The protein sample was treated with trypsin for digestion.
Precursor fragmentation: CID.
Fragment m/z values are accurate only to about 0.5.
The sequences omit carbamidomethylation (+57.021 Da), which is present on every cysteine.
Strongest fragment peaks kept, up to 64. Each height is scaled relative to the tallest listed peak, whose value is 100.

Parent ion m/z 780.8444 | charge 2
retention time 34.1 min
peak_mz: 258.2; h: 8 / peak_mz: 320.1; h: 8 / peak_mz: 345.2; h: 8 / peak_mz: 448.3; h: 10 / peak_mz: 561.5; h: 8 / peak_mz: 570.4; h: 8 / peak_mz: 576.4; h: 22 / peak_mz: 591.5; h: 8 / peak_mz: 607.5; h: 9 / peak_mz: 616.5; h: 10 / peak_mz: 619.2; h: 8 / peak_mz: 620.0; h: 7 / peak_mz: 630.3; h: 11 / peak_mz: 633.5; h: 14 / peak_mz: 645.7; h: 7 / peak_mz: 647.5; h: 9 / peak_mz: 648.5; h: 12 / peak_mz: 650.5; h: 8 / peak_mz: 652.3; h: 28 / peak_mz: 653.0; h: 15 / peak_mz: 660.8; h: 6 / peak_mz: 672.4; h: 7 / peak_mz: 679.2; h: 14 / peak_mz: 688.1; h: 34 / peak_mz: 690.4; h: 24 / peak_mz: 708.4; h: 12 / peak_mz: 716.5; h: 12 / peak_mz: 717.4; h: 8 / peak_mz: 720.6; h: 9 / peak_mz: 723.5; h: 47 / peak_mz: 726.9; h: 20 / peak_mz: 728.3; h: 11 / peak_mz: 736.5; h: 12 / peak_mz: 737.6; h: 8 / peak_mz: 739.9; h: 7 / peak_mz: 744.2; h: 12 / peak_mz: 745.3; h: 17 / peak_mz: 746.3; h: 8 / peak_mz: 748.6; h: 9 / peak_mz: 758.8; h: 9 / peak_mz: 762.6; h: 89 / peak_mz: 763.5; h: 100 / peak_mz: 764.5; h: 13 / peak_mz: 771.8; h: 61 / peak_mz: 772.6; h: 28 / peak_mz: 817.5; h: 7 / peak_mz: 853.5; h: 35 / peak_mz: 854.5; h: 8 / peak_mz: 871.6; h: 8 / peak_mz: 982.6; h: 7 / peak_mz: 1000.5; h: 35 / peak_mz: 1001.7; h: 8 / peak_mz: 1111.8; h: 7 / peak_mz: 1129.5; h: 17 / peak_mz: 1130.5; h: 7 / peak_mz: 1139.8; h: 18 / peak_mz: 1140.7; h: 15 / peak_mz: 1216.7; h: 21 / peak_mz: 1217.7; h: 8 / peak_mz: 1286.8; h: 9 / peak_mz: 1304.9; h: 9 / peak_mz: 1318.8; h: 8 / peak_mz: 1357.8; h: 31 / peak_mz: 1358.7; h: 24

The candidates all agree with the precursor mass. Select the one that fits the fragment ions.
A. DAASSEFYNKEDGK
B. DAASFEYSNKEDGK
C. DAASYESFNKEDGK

Best fit: A

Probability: 99%
Peak annotations:
  448.3 y4
  576.4 y5
  690.4 y6
  853.5 y7
  1000.5 y8
  1129.5 y9
  1216.7 y10
  652.3 y11 2+
  688.1 y12 2+
  723.5 y13 2+
  258.2 b3
  345.2 b4
  561.5 b6
  708.4 b7
  1357.8 b12
  672.4 y6-H2O
  982.6 y8-H2O
  771.8 precursor-H2O 2+
  854.5 y7 isotope
  1001.7 y8 isotope
  1130.5 y9 isotope
  1217.7 y10 isotope
  1358.7 b12 isotope